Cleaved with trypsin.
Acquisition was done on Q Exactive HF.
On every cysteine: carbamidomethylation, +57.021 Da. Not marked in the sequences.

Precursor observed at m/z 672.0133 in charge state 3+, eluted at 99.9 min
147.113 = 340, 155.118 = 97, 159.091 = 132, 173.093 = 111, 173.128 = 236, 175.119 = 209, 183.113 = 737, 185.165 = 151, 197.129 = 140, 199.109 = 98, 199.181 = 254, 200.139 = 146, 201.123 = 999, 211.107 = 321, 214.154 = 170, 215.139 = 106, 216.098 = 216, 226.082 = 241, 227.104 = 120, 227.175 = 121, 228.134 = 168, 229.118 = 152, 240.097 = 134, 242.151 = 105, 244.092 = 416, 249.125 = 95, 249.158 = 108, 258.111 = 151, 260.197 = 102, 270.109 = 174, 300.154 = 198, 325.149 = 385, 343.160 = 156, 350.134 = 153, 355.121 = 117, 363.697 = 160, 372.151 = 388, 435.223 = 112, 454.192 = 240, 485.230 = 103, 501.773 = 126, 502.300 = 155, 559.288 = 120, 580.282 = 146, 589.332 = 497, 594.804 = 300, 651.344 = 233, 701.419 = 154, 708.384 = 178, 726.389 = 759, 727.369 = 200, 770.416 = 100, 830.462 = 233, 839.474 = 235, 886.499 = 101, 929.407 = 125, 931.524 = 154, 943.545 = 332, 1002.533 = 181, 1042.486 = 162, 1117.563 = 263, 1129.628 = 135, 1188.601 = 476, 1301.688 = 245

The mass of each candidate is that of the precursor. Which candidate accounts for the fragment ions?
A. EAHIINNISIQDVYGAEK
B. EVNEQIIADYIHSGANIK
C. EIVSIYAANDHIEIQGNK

Candidate B, EVNEQIIADYIHSGANIK. Matched b and y ions per candidate: 1 for A, 17 for B and 1 for C.

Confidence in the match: 0.99
Peak labels: [(147.11, "y1"), (260.20, "y2"), (502.30, "y5"), (589.33, "y6"), (726.39, "y7"), (363.70, "y7(2+)"), (839.47, "y8"), (1002.53, "y9"), (501.77, "y9(2+)"), (1117.56, "y10"), (559.29, "y10(2+)"), (1188.60, "y11"), (594.80, "y11(2+)"), (1301.69, "y12"), (651.34, "y12(2+)"), (229.12, "b2"), (343.16, "b3"), (708.38, "y7-H2O"), (211.11, "b2-H2O"), (325.15, "b3-H2O"), (454.19, "b4-H2O"), (201.12, "a2"), (199.18, "internal II-CO"), (200.14, "internal NI-CO"), (214.15, "internal QI-CO"), (216.10, "internal SGA"), (226.08, "internal NE-H2O"), (227.18, "internal II"), (228.13, "internal NI"), (242.15, "internal QI"), (244.09, "internal NE"), (300.15, "internal IAD"), (350.13, "internal ADY"), (372.15, "internal NEQ")]